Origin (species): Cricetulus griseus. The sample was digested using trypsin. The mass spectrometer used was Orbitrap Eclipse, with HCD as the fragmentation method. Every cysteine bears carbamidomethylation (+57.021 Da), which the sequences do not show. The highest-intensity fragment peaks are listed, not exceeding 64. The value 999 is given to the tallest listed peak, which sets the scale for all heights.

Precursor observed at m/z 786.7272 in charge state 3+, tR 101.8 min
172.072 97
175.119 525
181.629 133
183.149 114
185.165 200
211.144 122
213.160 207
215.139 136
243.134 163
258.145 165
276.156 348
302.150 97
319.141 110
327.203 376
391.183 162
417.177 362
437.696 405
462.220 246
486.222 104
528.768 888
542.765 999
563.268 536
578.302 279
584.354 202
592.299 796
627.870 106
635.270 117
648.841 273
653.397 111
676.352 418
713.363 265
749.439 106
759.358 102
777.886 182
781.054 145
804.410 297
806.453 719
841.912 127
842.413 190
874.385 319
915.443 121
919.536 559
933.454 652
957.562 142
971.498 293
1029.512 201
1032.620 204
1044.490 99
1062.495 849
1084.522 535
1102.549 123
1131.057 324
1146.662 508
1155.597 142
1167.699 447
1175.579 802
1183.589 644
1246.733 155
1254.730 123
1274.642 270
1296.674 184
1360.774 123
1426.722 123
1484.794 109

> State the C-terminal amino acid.
The residue is lysine (K).

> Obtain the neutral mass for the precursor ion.
With 1.00728 as the proton mass, (m/z − 1.00728) × 3 = 2357.160 Da.

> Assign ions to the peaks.
- 183.149: internal-PL-CO
- 185.165: internal-LV-CO
- 211.144: internal-PL
- 213.160: internal-LV
- 215.139: internal-LT
- 243.134: internal-LE
- 258.145: y2-H2O+
- 276.156: y2+
- 302.150: b3+
- 391.183: y3+
- 417.177: b4+
- 437.696: b7++
- 462.220: y4+
- 486.222: b8++
- 542.765: b9++
- 563.268: y5+
- 592.299: b10++
- 648.841: b11++
- 676.352: y6+
- 713.363: b12++
- 759.358: b6+
- 777.886: b13++
- 781.054: precursor-NH3+++
- 804.410: y7+
- 841.912: b14++
- 842.413: b14++ iso1
- 874.385: b7+
- 915.443: y8-H2O+
- 933.454: y8+
- 971.498: y16++
- 1044.490: y9-H2O+
- 1062.495: y9+
- 1084.522: b9+
- 1102.549: y18++
- 1131.057: y19++
- 1155.597: a10+
- 1175.579: y10+
- 1183.589: b10+
- 1274.642: y11+
- 1296.674: b11+
- 1484.794: y13+

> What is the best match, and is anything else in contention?
PGFDWRDPLVLEEQLTADEK
Certainty: 99%

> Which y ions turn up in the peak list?
y2, y3, y4, y5, y6, y7, y8, y9, y10, y11, y13, y16, y18 and y19.